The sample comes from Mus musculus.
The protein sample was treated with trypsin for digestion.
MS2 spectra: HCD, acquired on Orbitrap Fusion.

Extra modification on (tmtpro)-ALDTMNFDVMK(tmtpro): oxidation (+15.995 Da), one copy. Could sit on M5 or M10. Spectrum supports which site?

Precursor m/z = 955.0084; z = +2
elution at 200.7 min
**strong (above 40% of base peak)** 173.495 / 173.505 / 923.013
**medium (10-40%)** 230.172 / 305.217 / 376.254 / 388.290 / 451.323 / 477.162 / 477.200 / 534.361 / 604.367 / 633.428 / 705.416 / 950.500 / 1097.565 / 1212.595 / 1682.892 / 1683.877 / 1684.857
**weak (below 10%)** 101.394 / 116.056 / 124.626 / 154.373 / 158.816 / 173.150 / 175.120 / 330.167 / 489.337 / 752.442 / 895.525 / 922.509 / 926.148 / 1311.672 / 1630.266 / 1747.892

The peptide is (tmtpro)-ALDTMNFDVM(ox)K(tmtpro), with the modification on M10. Ion evidence (b6 at 950.500, b7 at 1097.565 and b8 at 1212.595) fits M10, not M5.

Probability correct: 99%
Assigned peaks: 305.217 = cleaved tag; 330.167 = int LDT; 376.254 = b1; 451.323 = y1; 489.337 = b2; 534.361 = y2-CH4SO; 604.367 = b3; 633.428 = y3-CH4SO; 705.416 = b4; 895.525 = y5-CH4SO; 922.509 = a6; 923.013 = parent-CH4SO^2; 950.500 = b6; 1097.565 = b7; 1212.595 = b8; 1311.672 = b9